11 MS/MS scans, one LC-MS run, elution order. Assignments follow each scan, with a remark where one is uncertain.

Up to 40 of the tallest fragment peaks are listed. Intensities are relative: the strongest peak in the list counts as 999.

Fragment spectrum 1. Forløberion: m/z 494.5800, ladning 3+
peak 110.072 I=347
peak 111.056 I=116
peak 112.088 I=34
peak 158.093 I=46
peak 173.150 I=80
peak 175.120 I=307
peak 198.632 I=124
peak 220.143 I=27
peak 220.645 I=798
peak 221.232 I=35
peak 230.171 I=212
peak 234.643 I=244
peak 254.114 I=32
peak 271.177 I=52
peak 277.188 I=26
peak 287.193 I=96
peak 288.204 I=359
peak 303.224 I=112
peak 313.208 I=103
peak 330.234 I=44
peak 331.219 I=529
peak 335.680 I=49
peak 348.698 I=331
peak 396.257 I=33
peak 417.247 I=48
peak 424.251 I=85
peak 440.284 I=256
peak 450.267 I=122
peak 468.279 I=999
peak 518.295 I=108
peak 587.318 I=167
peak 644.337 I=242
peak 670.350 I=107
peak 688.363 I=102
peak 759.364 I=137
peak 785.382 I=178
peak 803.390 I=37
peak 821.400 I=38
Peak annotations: H immonium (110.072), R-NH3 immonium (112.088), y(1)-NH3 (158.093), y(1) (175.120), tag ion (230.171), b(2) 2+ (234.643), y(2)-NH3 (271.177), y(2) (288.204), a(1) (303.224), b(1) (331.219), b(4) 2+ (348.698), y(3) (417.247), a(2) (440.284), b(2)-H2O (450.267), b(2) (468.279), y(4) (518.295), y(5)-H3PO4 (587.318), y(6)-H3PO4 (688.363), y(7)-H3PO4 (803.390)
Potential peptides:
- [TMT6plex]-THIDTS[Phospho]TELR, probability 85%
- [TMT6plex]-THIDT[Phospho]STELR, probability 10%
Source protein: Liprin-alpha-2 (Ppfia2, Q8BSS9); Organism: Mus musculus

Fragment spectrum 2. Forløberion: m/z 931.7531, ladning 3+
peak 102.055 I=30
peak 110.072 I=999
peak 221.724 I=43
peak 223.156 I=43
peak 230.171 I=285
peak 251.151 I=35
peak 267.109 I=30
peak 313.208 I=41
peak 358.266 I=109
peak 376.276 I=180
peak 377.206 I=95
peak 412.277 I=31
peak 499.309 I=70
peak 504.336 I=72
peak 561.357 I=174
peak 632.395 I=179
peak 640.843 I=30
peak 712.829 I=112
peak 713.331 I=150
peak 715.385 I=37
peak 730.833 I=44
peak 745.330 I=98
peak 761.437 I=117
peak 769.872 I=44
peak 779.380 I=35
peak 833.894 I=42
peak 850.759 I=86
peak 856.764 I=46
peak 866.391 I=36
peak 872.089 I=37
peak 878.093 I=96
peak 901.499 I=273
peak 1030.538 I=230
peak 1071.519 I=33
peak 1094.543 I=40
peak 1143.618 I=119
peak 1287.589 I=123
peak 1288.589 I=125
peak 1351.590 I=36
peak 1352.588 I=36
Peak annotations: E immonium (102.055), H immonium (110.072), internal HL-CO (223.156), tag ion (230.171), internal HL (251.151), internal EH (267.109), y(1)-H2O (358.266), y(1) (376.276), b(1) (377.206), b(2)-CH4SO (412.277), b(3)-CH4SO (499.309), y(2) (504.336), y(3) (561.357), y(4) (632.395), b(5)-CH4SO (715.385), y(5) (761.437), b(5) (779.380), y(7)-CH4SO (901.499), y(8)-CH4SO (1030.538), y(8) (1094.543), y(9)-CH4SO (1143.618), b(11)-H3PO4 (1351.590), b(11)-H3PO4 iso1 (1352.588)
Potential peptides:
- [TMT6plex]-M[Oxidation]VSSEGS[Phospho]TESEHLEGM[Oxidation]EAGQK[TMT6plex], probability 35%
- [TMT6plex]-M[Oxidation]VSSEGSTES[Phospho]EHLEGM[Oxidation]EAGQK[TMT6plex], probability 25%
- [TMT6plex]-M[Oxidation]VSSEGST[Phospho]ESEHLEGM[Oxidation]EAGQK[TMT6plex], probability 20%
Source protein: Liprin-alpha-2 (Ppfia2, Q8BSS9); Organism: Mus musculus

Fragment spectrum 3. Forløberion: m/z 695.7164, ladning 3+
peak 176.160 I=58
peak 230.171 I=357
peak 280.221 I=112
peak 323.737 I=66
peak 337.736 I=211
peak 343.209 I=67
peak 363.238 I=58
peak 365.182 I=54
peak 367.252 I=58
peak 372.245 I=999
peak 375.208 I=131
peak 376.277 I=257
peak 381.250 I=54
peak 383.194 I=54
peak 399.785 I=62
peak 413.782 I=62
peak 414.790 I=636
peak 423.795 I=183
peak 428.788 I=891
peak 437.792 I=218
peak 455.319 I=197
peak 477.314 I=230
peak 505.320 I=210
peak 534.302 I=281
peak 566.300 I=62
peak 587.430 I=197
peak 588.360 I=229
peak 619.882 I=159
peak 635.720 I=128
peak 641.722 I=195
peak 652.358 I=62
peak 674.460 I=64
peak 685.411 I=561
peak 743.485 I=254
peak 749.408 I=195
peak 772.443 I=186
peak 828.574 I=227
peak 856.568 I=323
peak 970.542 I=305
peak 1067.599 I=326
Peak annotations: tag ion (230.171), b(2) 2+ (337.736), y(4)-CH4SO 2+ (343.209), b(3)-H3PO4 2+ (372.245), y(4) 2+ (375.208), y(1) (376.277), internal PPTS (383.194), b(4)-H3PO4 2+ (428.788), b(5)-H3PO4 2+ (477.314), y(2) (505.320), y(8)-CH4SO 2+ (534.302), y(8) 2+ (566.300), b(1) (587.430), y(3)-CH4SO (588.360), b(8)-H3PO4 2+ (619.882), y(3) (652.358), b(2) (674.460), y(4)-CH4SO (685.411), b(3)-H3PO4 (743.485), y(4) (749.408), y(5)-CH4SO (772.443), b(4)-H3PO4 (856.568), y(7)-CH4SO (970.542), y(8)-CH4SO (1067.599)
Potential peptides:
- [TMT6plex]-K[TMT6plex]SS[Phospho]LPPTSPM[Oxidation]EK[TMT6plex], probability 98%
Source protein: NHS-like protein 2 (Nhsl2, B1AXH1); Organism: Mus musculus

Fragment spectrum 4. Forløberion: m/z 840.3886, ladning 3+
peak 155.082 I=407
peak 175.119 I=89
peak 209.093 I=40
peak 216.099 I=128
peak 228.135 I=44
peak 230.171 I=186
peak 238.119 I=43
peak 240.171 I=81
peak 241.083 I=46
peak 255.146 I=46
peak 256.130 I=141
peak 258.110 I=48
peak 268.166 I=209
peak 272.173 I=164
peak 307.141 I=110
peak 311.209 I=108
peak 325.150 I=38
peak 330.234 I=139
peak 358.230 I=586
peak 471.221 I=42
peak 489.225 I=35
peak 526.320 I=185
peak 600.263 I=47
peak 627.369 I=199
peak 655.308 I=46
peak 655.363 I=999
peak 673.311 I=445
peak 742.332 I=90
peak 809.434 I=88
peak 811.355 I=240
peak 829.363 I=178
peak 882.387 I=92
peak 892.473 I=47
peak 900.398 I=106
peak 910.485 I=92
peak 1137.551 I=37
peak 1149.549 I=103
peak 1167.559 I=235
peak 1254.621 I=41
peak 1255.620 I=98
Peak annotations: internal PG (155.082), y(1) (175.119), internal SQ (216.099), tag ion (230.171), internal PGT-H2O (238.119), y(2)-NH3 (255.146), internal PGT (256.130), internal QE (258.110), internal PGL (268.166), y(2) (272.173), a(1) (330.234), b(1) (358.230), internal PGTSQ (471.221), y(4) (489.225), b(3) (526.320), internal PGTSQE (600.263), a(4) (627.369), b(4) (655.363), y(6) (673.311), y(7)-H3PO4 (742.332), b(6) (809.434), y(8)-H3PO4 (829.363), b(7)-H2O (892.473), y(9)-H3PO4 (900.398), b(7) (910.485), y(12)-H3PO4 (1167.559), b(10) (1254.621)
Potential peptides:
- [TMT6plex]-QPAEPGTSQEPGLASS[Phospho]PSGC[Carbamidomethyl]PR, probability 95%
Source protein: ATP-binding cassette sub-family A member 2 (Abca2, P41234); Organism: Mus musculus

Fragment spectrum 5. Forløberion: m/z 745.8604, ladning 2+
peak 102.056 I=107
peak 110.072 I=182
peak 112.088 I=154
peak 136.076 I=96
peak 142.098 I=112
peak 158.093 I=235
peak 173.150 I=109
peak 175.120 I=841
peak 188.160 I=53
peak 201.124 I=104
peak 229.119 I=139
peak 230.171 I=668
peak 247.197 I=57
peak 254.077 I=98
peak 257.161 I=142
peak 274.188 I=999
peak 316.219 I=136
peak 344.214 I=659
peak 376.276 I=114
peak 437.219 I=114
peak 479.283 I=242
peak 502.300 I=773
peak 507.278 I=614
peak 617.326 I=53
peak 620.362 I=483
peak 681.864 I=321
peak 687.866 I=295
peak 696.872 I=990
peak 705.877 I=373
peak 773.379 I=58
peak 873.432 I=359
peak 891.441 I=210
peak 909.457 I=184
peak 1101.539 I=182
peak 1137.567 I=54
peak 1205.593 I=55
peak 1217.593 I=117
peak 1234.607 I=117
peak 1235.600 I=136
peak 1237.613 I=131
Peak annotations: E immonium (102.056), R-NH3 immonium (112.088), Y immonium (136.076), y(1)-NH3 (158.093), y(1) (175.120), internal LS (201.124), internal VE (229.119), tag ion (230.171), y(2)-NH3 (257.161), y(2) (274.188), a(1) (316.219), b(1) (344.214), a(2) (479.283), y(4) (502.300), b(2) (507.278), y(5) (617.326), b(3) (620.362), parent-H3PO4 2+ (696.872), y(7)-H3PO4 (773.379), b(6)-H3PO4 (891.441)
Potential peptides:
- [TMT6plex]-NYLSS[Phospho]DVEVR, probability 70%
- [TMT6plex]-NYLS[Phospho]SDVEVR, probability 30%
Source protein: Glycerol-3-phosphate dehydrogenase, mitochondrial (Gpd2, Q64521); Organism: Mus musculus

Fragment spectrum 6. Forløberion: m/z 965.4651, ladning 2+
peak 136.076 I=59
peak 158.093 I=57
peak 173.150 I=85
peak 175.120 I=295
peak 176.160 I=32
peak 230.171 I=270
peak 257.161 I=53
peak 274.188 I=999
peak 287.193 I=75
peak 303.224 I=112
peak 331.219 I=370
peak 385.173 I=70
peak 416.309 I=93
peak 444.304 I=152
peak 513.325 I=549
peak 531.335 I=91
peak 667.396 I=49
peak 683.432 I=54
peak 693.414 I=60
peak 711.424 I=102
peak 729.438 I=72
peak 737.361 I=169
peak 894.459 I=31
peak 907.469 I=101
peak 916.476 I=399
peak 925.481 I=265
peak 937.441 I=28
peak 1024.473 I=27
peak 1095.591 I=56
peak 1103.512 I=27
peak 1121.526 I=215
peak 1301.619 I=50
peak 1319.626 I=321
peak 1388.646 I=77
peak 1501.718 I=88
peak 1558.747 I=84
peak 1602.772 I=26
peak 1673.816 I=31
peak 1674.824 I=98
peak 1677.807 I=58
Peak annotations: Y immonium (136.076), y(1)-NH3 (158.093), y(1) (175.120), tag ion (230.171), y(2)-NH3 (257.161), y(2) (274.188), a(1) (303.224), b(1) (331.219), internal PSAE (385.173), a(2) (416.309), b(2) (444.304), b(3)-H2O (513.325), b(3) (531.335), b(5)-H3PO4 (711.424), y(6) (737.361), parent-H3PO4 2+ (916.476), y(8) (937.441), y(9) (1024.473), b(9)-H3PO4 (1095.591), y(10)-H2O (1103.512), y(10) (1121.526), y(12)-H3PO4 (1301.619), y(13)-H3PO4 (1388.646)
Potential peptides:
- [TMT6plex]-TLSPT[Phospho]PSAEGYQDVR, probability 75%
- [TMT6plex]-TLS[Phospho]PTPSAEGYQDVR, probability 20%
Source protein: Actin-binding LIM protein 1 (Ablim1, Q8K4G5); Organism: Mus musculus

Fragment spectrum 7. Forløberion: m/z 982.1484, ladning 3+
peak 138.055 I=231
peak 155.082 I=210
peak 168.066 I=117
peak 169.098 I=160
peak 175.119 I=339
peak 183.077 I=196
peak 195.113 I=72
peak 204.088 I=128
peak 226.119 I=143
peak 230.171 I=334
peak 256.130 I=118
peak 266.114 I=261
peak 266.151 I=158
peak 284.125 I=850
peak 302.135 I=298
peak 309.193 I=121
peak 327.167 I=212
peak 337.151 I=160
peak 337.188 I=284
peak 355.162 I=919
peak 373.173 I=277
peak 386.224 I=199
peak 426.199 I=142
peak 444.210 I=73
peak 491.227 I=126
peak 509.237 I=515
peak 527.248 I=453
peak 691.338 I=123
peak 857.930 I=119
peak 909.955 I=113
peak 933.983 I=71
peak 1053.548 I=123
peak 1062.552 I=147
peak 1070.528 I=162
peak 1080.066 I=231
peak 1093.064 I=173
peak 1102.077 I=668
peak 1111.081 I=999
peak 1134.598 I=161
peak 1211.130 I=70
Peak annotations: internal GP (155.082), internal PA (169.098), y(1) (175.119), b(2)-H2O (183.077), internal PP (195.113), internal PAG (226.119), internal PPA (266.151), b(3)-H2O (284.125), b(3) (302.135), internal PPAA (337.188), b(4)-H2O (355.162), b(4) (373.173), b(5)-H2O (426.199), b(5) (444.210), b(6)-H2O (527.248), y(12)-H2O 2+ (691.338), y(19)-H3PO4 2+ (933.983), y(22)-H3PO4 2+ (1053.548), y(23)-H3PO4 2+ (1102.077)
Potential peptides:
- [Acetyl]-SATAATVPPAAPAGEGGPPAPPPNLTS[Phospho]NRR, probability 35%
- [Acetyl]-SATAATVPPAAPAGEGGPPAPPPNLT[Phospho]SNRR, probability 20%

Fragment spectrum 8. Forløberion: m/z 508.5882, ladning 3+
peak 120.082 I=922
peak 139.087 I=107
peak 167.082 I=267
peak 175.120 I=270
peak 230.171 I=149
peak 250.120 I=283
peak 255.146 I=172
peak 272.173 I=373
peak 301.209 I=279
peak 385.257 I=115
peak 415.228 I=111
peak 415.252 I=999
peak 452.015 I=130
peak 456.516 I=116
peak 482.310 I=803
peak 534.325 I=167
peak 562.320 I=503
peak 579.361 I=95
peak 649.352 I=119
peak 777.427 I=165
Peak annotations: F immonium (120.082), y(1) (175.120), tag ion (230.171), y(2)-NH3 (255.146), y(2) (272.173), b(1) (301.209), y(3) (385.257), b(2) (415.252), y(4) (482.310), a(3) (534.325), b(3) (562.320), y(5) (579.361), b(4) (649.352), y(7)-H3PO4 (777.427)
Potential peptides:
- [TMT6plex]-ANFSES[Phospho]PPLPR, probability 98%
Source protein: Proline rich 36 (Prr36, E9PV26); Organism: Mus musculus

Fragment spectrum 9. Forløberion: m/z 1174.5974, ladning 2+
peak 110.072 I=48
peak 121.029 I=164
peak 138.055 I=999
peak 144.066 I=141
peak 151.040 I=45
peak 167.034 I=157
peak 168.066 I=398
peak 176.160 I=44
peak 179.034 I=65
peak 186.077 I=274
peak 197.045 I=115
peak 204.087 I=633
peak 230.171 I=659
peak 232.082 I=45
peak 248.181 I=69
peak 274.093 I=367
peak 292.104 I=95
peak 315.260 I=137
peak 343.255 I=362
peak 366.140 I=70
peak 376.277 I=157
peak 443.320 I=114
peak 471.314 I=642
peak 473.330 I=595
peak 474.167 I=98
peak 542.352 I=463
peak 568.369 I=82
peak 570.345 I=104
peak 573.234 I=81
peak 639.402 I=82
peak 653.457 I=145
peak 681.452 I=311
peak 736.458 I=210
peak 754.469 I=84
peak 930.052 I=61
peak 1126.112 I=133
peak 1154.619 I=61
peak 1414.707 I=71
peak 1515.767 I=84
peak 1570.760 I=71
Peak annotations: tag ion (230.171), a(1) (315.260), b(1) (343.255), y(1) (376.277), a(2) (443.320), b(2) (471.314), y(2) (473.330), internal PSC[Carbamidomethyl]E (474.167), y(3)-H3PO4 (542.352), b(3) (568.369), internal PSC[Carbamidomethyl]EV (573.234), y(4)-H3PO4 (639.402), a(4) (653.457), b(4) (681.452), y(5)-H3PO4 (736.458), b(8) (1154.619)
Potential peptides:
- [TMT6plex]-LQPLPSC[Carbamidomethyl]EVC[Carbamidomethyl]TPPS[Phospho]PK[TMT6plex], probability 95%
Source protein: Regulator of G-protein signaling 19 (Rgs19, Q9CX84); Organism: Mus musculus

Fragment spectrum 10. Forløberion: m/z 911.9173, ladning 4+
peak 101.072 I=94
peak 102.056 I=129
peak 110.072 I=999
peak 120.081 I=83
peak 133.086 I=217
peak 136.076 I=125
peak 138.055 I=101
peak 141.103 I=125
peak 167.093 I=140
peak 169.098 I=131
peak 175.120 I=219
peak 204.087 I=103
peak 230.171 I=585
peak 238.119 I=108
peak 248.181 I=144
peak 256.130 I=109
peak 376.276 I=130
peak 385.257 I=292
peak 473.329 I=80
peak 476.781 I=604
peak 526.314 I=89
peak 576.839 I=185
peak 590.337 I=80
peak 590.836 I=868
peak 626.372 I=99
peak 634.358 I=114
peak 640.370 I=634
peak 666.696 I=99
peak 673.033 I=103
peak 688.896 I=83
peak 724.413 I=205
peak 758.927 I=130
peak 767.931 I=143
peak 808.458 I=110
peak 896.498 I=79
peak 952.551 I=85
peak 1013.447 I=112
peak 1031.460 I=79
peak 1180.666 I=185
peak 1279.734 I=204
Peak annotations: E immonium (102.056), H immonium (110.072), F immonium (120.081), Y immonium (136.076), internal PA-CO (141.103), internal PA (169.098), y(1) (175.120), tag ion (230.171), internal PAS-H2O (238.119), internal PAS (256.130), y(3) (385.257), b(4) 2+ (476.781), b(5) 2+ (526.314), b(6) 2+ (590.836), b(7) 2+ (640.370), b(8) 2+ (688.896), b(9) 2+ (724.413), b(10)-H2O 2+ (758.927), b(10) 2+ (767.931), b(11)-H2O 2+ (808.458), b(13) 2+ (896.498), b(4) (952.551), y(10)-H3PO4 (1031.460), b(6) (1180.666), b(7) (1279.734)
Potential peptides:
- [TMT6plex]-K[TMT6plex]YSDVEVPASVTGHSFAS[Phospho]DGDSGTC[Carbamidomethyl]S[Phospho]PLR, probability 30%
- [TMT6plex]-K[TMT6plex]YSDVEVPASVTGHS[Phospho]FASDGDSGTC[Carbamidomethyl]S[Phospho]PLR, probability 25%
- [TMT6plex]-K[TMT6plex]YSDVEVPASVTGHSFAS[Phospho]DGDS[Phospho]GTC[Carbamidomethyl]SPLR, probability 10%
- [TMT6plex]-K[TMT6plex]YSDVEVPAS[Phospho]VTGHSFASDGDSGTC[Carbamidomethyl]S[Phospho]PLR, probability 5%

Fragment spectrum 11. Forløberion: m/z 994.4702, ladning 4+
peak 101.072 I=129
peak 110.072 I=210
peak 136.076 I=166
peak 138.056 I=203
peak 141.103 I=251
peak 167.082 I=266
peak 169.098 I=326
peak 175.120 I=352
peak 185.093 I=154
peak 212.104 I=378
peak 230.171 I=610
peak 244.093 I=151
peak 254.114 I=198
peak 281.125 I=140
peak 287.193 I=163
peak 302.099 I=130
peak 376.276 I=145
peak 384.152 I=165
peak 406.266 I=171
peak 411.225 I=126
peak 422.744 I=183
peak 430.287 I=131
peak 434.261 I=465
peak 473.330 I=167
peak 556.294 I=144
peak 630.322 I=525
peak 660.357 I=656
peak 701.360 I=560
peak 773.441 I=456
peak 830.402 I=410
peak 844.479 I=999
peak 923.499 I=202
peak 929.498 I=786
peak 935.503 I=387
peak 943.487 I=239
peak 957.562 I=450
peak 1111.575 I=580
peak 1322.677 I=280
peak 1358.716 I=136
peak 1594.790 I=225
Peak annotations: Q immonium (101.072), internal AP-CO (141.103), internal PS-H2O (167.082), internal AP (169.098), y(1) (175.120), internal PS (185.093), internal PN (212.104), tag ion (230.171), internal QD (244.093), b(1) (287.193), internal ADD (302.099), a(2) (406.266), internal PELA (411.225), b(2) (434.261), y(10) 2+ (556.294), y(5) (630.322), b(4) (660.357), y(6) (701.360), b(5) (773.441), y(7) (830.402), b(6) (844.479), y(8) (943.487), b(7) (957.562), y(10) (1111.575), y(12) (1322.677), b(11) (1358.716)
Potential peptides:
- [TMT6plex]-GFPELALGTQDAGSEGAADDVAPSS[Phospho]PNPALEAPTQER, probability 60%
- [TMT6plex]-GFPELALGTQDAGSEGAADDVAPS[Phospho]SPNPALEAPTQER, probability 15%
- [TMT6plex]-GFPELALGTQDAGS[Phospho]EGAADDVAPSSPNPALEAPTQER, probability 10%

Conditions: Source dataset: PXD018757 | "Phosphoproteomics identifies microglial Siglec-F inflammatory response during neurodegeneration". This sample is of Mus musculus origin. Sample details: method: TMT labelled, phosphopeptide enrichment, LC-MS/MS. Peptides were produced with trypsin as the protease. Spectra were acquired by HCD fragmentation.